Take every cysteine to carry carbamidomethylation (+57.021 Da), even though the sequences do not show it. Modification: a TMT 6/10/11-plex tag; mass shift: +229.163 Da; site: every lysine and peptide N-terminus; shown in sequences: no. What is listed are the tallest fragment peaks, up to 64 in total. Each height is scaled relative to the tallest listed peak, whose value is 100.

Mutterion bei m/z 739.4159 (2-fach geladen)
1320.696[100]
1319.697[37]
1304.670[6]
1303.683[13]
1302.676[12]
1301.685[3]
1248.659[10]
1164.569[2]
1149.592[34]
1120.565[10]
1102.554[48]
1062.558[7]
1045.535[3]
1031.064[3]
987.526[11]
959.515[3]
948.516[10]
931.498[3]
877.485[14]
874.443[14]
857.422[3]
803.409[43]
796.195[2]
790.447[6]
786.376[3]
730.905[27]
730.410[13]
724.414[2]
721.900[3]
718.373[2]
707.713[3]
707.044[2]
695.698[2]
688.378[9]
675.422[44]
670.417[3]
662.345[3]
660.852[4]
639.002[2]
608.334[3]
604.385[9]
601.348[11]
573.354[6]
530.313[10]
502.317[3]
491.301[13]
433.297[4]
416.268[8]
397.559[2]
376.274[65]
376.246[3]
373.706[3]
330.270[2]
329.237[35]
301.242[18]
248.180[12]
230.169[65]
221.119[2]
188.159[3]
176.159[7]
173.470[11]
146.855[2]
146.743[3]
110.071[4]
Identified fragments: y1 at 376.27; y2 at 491.30; y3 at 604.39; y4 at 675.42; y5 at 790.45; y6 at 877.49; y7 at 948.52; y8 at 1062.56; y9 at 1149.59; b1 at 329.24; b2 at 416.27; b3 at 530.31; b4 at 601.35; b5 at 688.38; b6 at 803.41; b7 at 874.44; b8 at 987.53; b9 at 1102.55; y7-NH3 at 931.50; y8-NH3 at 1045.54; b6-NH3 at 786.38; b7-NH3 at 857.42; a1 at 301.24; a3 at 502.32; a4 at 573.35; precursor-H2O 2+ at 730.41; precursor-NH3 2+ at 730.91; tag ion at 230.17
Possible sequences: {"VSNASDALDK": 0.99}
PTMs: only the fixed ones
Chemical formula: C57[13C]8H110N14[15N]2O22
Monoisotopic mass: 1476.8190 Da
Error: -1.2 ppm
Bonds covered: 9 of 9
Source protein: Heat shock protein hsp90-like protein (CTHT_0068330, G0SH15)
Position in protein: 36-45
Precursor neutral mass: 1476.817 Da
Order not shown by the fragments: none

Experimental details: The specimen is from Thermochaetoides thermophila. Recorded for this sample: strain: CGMCC 3.17990; material: mycelium; medium: CCM medium; time: 3 days growth; temperature: 30, 50 and 55 °C mixed in one TMT set; fraction: 11. Enzyme: trypsin. Acquired on Q Exactive Plus with HCD.